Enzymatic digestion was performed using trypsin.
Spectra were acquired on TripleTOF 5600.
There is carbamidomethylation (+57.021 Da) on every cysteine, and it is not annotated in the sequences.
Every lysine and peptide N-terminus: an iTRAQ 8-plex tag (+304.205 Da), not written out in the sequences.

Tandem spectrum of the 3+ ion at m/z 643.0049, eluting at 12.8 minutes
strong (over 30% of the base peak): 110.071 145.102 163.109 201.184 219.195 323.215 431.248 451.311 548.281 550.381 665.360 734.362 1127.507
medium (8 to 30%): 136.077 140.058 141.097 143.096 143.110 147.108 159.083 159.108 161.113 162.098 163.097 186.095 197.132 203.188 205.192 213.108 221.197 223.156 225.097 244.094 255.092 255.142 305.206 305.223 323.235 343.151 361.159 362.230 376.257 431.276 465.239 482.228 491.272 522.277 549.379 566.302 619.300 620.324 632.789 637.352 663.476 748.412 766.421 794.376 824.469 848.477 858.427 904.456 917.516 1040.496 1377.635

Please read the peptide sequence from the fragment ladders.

The 3+ precursor ion, m/z 643.0049, has neutral mass 1925.993 Da.

Here is the y series, read from the C-terminus and starting from water plus a proton (19.018):
y1 451.311: +432.293 = K(+304.21)
y2 550.381: +99.070 = V
y3 663.476: +113.095 = L/I
Step from the final y ion to the whole peptide (MH+): 1263.52 = an unread stretch

Beginning at a proton (1.007), read the b ions from the N-terminus:
b1 465.239: +464.232 = C(+57.02) with the terminal +304.21
b2 566.302: +101.063 = T
b3 665.360: +99.058 = V
b? 1127.507: +462.147 = an unread stretch
b? 1377.635: +250.128 = a mass that would fit H + L/I
The last b ion falls 531.35 short of MH+ minus water, which corresponds to a mass that would fit K(+304.21) + V

Across the two ladders, b 1127.507 to the complement of y 663.476: 137.02 = H

Result: CTV[462.147 Da]HLVK, incomplete where a mass is shown. L = Leu or Ile.

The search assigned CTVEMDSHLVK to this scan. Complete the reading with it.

Gap 462.147 -> EMDS (462.142)
Its calculated mass is 1926.016 Da, and the precursor gives 1925.993.

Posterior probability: 0.99
Fragment matches: imm H 110.071, y1 451.311, b1 465.239, b2-H2O 548.281, y2 550.381, b2 566.302, b8^2 632.789, a3 637.352, y3 663.476, b3 665.360, b7 1127.507, b9 1377.635